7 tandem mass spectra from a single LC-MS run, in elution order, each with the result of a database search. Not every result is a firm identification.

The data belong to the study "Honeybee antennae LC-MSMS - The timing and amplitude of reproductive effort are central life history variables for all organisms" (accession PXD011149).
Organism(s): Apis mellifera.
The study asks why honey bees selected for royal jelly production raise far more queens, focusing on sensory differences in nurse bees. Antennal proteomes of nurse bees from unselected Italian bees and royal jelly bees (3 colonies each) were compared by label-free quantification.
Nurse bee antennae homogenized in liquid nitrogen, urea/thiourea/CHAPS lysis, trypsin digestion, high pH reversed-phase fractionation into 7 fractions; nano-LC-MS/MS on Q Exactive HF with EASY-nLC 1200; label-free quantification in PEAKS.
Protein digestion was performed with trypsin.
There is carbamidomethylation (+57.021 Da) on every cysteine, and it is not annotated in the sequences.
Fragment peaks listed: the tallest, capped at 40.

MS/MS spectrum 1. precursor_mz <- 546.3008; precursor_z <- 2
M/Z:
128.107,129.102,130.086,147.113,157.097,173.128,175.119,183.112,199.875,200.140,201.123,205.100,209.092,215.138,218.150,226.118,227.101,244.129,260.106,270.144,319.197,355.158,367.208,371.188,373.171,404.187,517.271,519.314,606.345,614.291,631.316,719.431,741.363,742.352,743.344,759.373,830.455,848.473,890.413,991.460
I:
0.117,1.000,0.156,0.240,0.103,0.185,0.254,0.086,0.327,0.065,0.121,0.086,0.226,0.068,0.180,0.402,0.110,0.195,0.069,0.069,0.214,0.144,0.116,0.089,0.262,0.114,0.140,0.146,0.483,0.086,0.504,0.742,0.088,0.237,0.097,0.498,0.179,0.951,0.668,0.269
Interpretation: DKELSSLTAK [almost certain]
Formula: C46H82N12O18
Calculated monoisotopic mass: 1090.5870 Da
Peaks accounted for: 129.102: y1-H2O, 848.473: y8, 719.431: y7, 606.345: y6, 226.118: b2-H2O, 373.171: b3, 147.113: y1, 319.197: y3, 244.129: b2, 218.150: y2, 830.455: y8-H2O, 130.086: y1-NH3, 519.314: y5, 355.158: b3-H2O, 201.123: y2-NH3, 227.101: b2-NH3, 215.138: int LT, 200.140: y2-H2O

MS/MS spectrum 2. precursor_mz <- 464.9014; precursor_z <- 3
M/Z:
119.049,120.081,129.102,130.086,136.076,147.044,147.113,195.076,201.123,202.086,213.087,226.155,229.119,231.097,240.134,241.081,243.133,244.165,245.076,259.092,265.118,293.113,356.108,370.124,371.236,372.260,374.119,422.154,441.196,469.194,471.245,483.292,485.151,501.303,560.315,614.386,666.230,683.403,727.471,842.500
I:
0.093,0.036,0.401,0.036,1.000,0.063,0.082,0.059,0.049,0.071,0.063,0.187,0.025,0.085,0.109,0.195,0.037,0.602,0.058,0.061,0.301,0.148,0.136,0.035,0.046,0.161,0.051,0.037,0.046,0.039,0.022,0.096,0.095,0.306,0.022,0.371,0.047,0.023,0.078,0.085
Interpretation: YEEEDLLEKPK [almost certain]
Formula: C62H97N13O23
Calculated monoisotopic mass: 1391.6820 Da
Peaks accounted for: 136.076: immonium Y, 244.165: y2, 129.102: y1-H2O, 614.386: y5, 501.303: y4, 265.118: a2, 241.081: int EE-H2O, 226.155: y2-H2O, 372.260: y3, 293.113: b2, 356.108: int EED-H2O, 483.292: y4-H2O, 842.500: y7, 231.097: int EE-CO, 147.113: y1, 727.471: y6, 259.092: int EE, 245.076: int ED, 374.119: int EED, 201.123: int DL-CO, 666.230: b5, 422.154: b3, 243.133: int LE, 130.086: y1-NH3, 229.119: int DL, 471.245: int EDLL

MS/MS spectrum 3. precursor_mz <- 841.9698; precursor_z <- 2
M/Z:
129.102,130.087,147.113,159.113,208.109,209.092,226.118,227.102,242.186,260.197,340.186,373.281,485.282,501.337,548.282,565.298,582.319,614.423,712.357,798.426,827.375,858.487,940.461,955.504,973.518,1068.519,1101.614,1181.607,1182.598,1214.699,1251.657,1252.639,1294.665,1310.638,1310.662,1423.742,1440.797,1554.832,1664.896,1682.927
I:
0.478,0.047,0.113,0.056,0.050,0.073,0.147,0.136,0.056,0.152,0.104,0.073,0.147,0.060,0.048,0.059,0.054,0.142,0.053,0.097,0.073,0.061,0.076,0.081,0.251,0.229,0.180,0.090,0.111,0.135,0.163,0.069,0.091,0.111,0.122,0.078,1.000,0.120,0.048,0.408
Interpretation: KNPELKDEDIQILK [almost certain]
Formula: C74H127N19O25
Calculated monoisotopic mass: 1681.9251 Da
Peaks accounted for: 1440.797: y12, 129.102: y1-H2O, 1682.927: p, 973.518: y8, 1101.614: y9, 260.197: y2, 226.118: b2-NH3, 614.423: y5, 227.102: int PE, 1214.699: y10, 1310.662: b11, 1554.832: y13, 147.113: y1, 1182.598: b10, 340.186: int PEL, 955.504: y8-H2O, 1423.742: b12, 209.092: int PE-H2O, 373.281: y3, 858.487: y7, 501.337: y4, 565.298: b5-NH3, 242.186: y2-H2O, 582.319: b5, 130.087: y1-NH3

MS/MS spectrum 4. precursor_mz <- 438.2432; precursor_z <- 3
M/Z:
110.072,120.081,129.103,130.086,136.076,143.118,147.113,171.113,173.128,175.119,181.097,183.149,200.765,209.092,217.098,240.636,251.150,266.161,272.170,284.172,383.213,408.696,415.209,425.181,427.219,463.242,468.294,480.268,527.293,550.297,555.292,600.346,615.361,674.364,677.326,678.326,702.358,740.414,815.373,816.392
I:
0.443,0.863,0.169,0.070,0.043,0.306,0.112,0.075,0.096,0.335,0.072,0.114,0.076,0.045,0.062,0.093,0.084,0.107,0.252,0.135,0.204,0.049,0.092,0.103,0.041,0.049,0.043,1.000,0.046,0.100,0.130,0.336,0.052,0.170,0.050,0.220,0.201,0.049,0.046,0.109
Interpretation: QPFSLFIPAHR [highly likely]
Formula: C63H93N17O14
Calculated monoisotopic mass: 1311.7088 Da
Peaks accounted for: 480.268: y4, 120.081: immonium F, 110.072: immonium H, 175.119: y1, 383.213: y3, 702.358: b6-H2O, 555.292: b5-H2O, 240.636: y4++, 463.242: y4-NH3, 740.414: y6, 209.092: b2-NH3

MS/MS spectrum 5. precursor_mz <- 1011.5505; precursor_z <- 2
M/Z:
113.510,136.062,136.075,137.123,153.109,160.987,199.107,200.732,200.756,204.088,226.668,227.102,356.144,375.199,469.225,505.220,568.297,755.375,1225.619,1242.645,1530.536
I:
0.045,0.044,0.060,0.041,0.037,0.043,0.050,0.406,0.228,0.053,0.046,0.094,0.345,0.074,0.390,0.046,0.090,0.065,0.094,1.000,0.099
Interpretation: IVPEELVPLEGNLMINNK [about even]
Peaks accounted for: 1242.645: y11, 356.144: int PEE, 1225.619: y11-NH3, 568.297: b5, 375.199: y3

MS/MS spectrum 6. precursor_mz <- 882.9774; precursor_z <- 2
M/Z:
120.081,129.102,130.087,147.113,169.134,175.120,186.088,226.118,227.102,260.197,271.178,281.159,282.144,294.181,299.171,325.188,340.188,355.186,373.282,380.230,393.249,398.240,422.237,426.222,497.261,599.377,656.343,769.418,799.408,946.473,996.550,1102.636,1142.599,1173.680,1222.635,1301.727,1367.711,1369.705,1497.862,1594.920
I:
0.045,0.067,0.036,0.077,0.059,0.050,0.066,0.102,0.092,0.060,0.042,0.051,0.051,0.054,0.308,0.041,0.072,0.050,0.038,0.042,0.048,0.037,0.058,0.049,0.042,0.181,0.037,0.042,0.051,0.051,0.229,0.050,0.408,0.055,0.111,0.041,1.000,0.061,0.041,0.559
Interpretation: QGLVPQPVFSFYLNR [almost certain]
Formula: C84H125N21O21
Calculated monoisotopic mass: 1763.9359 Da
Peaks accounted for: 1367.711: y11, 1142.599: y9, 299.171: b3, 226.118: int PQ, 186.088: b2, 422.237: int VPQP, 282.144: b3-NH3, 799.408: y6, 946.473: y7, 281.159: b3-H2O, 175.120: y1, 120.081: immonium F, 380.230: b4-H2O, 271.178: a3, 325.188: int VPQ, 656.343: int PQPVFS, 398.240: b4
Likely interfering peptide: GLPPVQAYLNIPEIIK [z=2] - 147.113: y1, 260.197: y2, 373.282: y3, 599.377: y5, 1173.680: y10, 1497.862: y13, 1594.920: y14

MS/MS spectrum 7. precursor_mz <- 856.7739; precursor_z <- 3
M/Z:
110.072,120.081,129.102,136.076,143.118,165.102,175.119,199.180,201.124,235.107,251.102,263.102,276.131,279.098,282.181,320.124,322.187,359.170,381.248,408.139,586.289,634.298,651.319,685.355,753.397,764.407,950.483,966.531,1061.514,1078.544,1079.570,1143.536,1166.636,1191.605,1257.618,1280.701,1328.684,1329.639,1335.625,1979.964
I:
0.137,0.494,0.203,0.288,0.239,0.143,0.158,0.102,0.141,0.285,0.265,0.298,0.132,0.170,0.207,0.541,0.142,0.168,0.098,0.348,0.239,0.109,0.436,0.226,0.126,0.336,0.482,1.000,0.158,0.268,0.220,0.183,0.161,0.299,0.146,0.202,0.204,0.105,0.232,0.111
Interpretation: FQTVIPSIYAIGDCIHGPMLAHK [about even]
Peaks accounted for: 120.081: immonium F, 136.076: immonium Y, 1335.625: y12, 129.102: y1-H2O, 359.170: b3-H2O, 110.072: immonium H, 276.131: b2, 753.397: y7, 1979.964: y18
Likely interfering peptide: DFGINSLPAIVYFEK [z=2] - 263.102: b2, 320.124: b3, 586.289: y4, 685.355: y5, 966.531: y8